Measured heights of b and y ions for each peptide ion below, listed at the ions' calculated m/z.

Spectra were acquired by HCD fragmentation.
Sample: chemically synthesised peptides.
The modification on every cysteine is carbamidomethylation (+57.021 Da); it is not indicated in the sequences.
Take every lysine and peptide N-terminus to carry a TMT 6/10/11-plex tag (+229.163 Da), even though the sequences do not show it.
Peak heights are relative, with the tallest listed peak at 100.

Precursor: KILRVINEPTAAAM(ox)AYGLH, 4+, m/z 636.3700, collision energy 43
[156.077:100] = y1+
[269.161:9] = y2+
[294.218:3] = b1++
[323.904:5] = b4+++
[326.182:13] = y3+
[350.760:4] = b2++
[407.302:3] = b3++
[432.636:7] = b7+++
[475.650:17] = b8+++
[485.352:5] = b4++
[489.246:8] = y4+
[508.001:20] = b9+++
[534.887:2] = b5++
[541.683:14] = b10+++
[560.283:6] = y5+
[565.362:12] = b11+++
[587.428:3] = b1+
[589.042:8] = b12+++
[591.429:3] = b6++
[648.450:10] = b7++
[700.512:1] = b2+
[712.971:22] = b8++
[761.498:3] = b9++
[812.022:10] = b10++
[847.540:9] = b11++
[883.059:8] = b12++
[918.577:5] = b13++

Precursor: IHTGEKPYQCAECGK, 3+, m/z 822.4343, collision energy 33
[343.254:100] = b1+
[376.276:23] = y1+
[433.297:33] = y2+
[480.313:42] = b2+
[562.845:82] = b6++
[581.361:20] = b3+
[593.328:57] = y3+
[671.310:8] = y9++
[692.903:26] = b8++
[722.370:42] = y4+
[756.932:39] = b9++
[767.425:30] = b5+
[793.408:35] = y5+
[836.948:16] = b10++
[849.939:49] = y10++
[872.466:20] = b11++
[914.460:11] = y11++
[936.988:30] = b12++
[942.971:48] = y12++
[953.438:33] = y6+
[993.495:51] = y13++
[1062.024:92] = y14++
[1081.497:10] = y7+
[1341.613:35] = y9+

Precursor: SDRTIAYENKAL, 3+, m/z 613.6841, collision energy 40
[132.102:23] = y1+
[203.139:18] = y2+
[294.669:48] = b3++
[345.193:54] = b4++
[401.735:25] = b5++
[432.229:100] = b2+
[437.253:23] = b6++
[518.785:24] = b7++
[519.295:21] = y7++
[560.397:66] = y3+
[583.306:38] = b8++
[640.328:39] = b9++
[674.440:68] = y4+
[704.411:25] = y10++
[761.925:20] = y11++
[802.462:32] = b5+
[803.482:44] = y5+
[873.499:24] = b6+
[966.546:41] = y6+
[1037.583:28] = y7+
[1279.648:24] = b9+

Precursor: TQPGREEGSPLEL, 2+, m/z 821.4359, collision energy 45
[132.102:15] = y1+
[261.145:7] = y2+
[331.218:67] = b1+
[374.229:2] = y3+
[449.751:5] = b6++
[459.276:100] = b2+
[471.281:5] = y4+
[514.272:10] = b7++
[542.783:6] = b8++
[556.329:3] = b3+
[586.299:6] = b9++
[613.351:15] = b4+
[634.825:6] = b10++
[691.367:2] = b11++
[769.452:1] = b5+
[873.420:1] = y8+
[1027.537:2] = b7+
[1029.521:1] = y9+
[1084.558:3] = b8+
[1086.543:1] = y10+
[1171.590:4] = b9+
[1183.595:6] = y11+
[1311.654:2] = y12+

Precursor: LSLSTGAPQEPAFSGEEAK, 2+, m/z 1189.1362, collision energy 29
[343.254:15] = b1+
[376.276:17] = y1+
[430.286:13] = b2+
[447.313:16] = y2+
[543.370:19] = b3+
[576.355:12] = y3+
[630.402:17] = b4+
[705.398:3] = y4+
[731.450:16] = b5+
[759.885:8] = y12++
[762.419:12] = y5+
[788.472:29] = b6+
[795.404:1] = y13++
[849.452:18] = y6+
[859.509:100] = b7+
[956.561:2] = b8+
[996.520:11] = y7+
[1018.013:2] = y18++
[1067.557:4] = y8+
[1084.620:12] = b9+
[1164.610:76] = y9+
[1213.663:45] = b10+
[1293.652:13] = y10+
[1310.715:2] = b11+
[1381.752:5] = b12+
[1421.711:3] = y11+
[1518.764:86] = y12+
[1528.821:5] = b13+
[1589.801:7] = y13+
[1615.853:3] = b14+
[1646.822:13] = y14+
[1747.870:7] = y15+
[1801.917:2] = b16+
[1834.902:8] = y16+
[1930.960:4] = b17+
[1947.986:2] = y17+